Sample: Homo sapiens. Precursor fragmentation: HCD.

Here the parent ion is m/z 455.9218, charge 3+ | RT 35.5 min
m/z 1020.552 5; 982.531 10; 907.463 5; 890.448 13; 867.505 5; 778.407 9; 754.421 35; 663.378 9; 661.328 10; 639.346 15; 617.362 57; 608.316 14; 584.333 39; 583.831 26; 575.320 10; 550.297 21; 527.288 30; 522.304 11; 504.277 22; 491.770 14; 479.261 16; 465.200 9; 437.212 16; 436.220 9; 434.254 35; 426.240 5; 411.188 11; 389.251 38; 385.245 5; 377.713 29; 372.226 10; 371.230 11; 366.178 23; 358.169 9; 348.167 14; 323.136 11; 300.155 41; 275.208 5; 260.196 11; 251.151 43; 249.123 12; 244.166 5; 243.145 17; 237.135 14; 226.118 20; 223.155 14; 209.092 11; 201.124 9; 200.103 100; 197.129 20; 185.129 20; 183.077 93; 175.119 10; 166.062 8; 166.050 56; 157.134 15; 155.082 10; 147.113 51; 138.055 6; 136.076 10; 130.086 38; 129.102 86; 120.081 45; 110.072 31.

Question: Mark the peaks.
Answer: {"110.072": "imm(H)", "129.102": "y1-H2O", "130.086": "y1-NH3", "147.113": "y1", "157.134": "internal LA-CO", "183.077": "b2-NH3", "185.129": "internal LA", "200.103": "b2", "223.155": "internal LH-CO", "243.145": "internal NK", "251.151": "internal LH", "275.208": "y2", "300.155": "internal LAD", "366.178": "internal DLH", "372.226": "y3-NH3", "377.713": "y6(2+)", "389.251": "y3", "434.254": "y7(2+)", "437.212": "internal ADLH", "479.261": "internal DLHL", "491.770": "y8(2+)", "504.277": "y4", "527.288": "y9(2+)", "575.320": "y10-NH3(2+)", "583.831": "y10(2+)", "617.362": "y5", "639.346": "y11-NH3(2+)", "754.421": "y6", "867.505": "y7", "982.531": "y8"}

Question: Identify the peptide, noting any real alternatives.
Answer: AQLADLHLDNKK (confidence 99%)

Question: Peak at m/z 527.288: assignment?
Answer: Ion: y9(2+). m/z: 527.288. Corresponds to the last 9 residues (ADLHLDNKK), charge 2+.

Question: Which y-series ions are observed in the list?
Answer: y1, y2, y3, y4, y5, y6, y7, y8, y9 and y10.